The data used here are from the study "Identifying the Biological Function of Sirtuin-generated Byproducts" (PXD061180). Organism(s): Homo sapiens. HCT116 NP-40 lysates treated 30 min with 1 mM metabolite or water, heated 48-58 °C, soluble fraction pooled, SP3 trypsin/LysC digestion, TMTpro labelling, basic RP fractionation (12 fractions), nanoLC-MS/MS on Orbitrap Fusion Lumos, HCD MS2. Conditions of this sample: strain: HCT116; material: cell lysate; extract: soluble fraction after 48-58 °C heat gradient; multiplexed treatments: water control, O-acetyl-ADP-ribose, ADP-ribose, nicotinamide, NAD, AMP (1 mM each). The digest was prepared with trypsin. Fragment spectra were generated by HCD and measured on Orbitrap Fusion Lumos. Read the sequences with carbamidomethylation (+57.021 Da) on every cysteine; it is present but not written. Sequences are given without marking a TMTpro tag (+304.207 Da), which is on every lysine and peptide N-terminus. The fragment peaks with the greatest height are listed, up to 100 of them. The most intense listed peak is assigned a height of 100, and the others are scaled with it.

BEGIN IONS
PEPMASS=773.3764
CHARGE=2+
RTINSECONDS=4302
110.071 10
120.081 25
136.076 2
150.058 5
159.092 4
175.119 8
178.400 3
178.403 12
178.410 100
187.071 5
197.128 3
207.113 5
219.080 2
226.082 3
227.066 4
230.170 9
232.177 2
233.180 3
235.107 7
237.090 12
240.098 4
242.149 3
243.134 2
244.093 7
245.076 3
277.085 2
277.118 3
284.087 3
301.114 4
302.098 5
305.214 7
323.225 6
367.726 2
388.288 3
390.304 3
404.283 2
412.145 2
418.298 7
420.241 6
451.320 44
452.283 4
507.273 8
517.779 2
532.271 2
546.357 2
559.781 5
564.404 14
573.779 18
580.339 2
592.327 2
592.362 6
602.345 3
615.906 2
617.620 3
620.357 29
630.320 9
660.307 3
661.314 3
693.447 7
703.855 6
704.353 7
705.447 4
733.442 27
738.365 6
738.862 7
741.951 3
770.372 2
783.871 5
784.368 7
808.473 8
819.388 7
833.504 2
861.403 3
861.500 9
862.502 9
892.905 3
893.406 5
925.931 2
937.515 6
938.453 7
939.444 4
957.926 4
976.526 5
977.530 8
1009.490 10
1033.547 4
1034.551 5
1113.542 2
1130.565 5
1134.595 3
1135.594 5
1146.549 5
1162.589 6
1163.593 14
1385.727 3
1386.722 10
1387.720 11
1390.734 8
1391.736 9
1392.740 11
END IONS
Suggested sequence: DSLLQDGEFSM
Probability correct: 0.99
Mods: only the fixed ones; Calculated mass: 1544.7353 Da; Precursor error: +1.9 ppm; Share of listed intensity explained: 26%; Cleavages seen: 10 of 10; Protein: Profilin-1 (PFN1, P07737); Location: 76-86
Peak assignments: imm F at 120.08; y1 at 150.06; y2-H2O at 219.08; y2 at 237.09; internal DGE-H2O at 284.09; internal QDG at 301.11; internal DGE at 302.10; cleaved tag at 305.21; b1 at 420.24; b2 at 507.27; a3 at 592.36; b3-H2O at 602.35; b3 at 620.36; a4 at 705.45; b4 at 733.44; a5 at 833.50; b5 at 861.50; b5 13C at 862.50; b6 at 976.53; b7 at 1033.55; b7 13C at 1034.55; a8 at 1134.60; b8 at 1162.59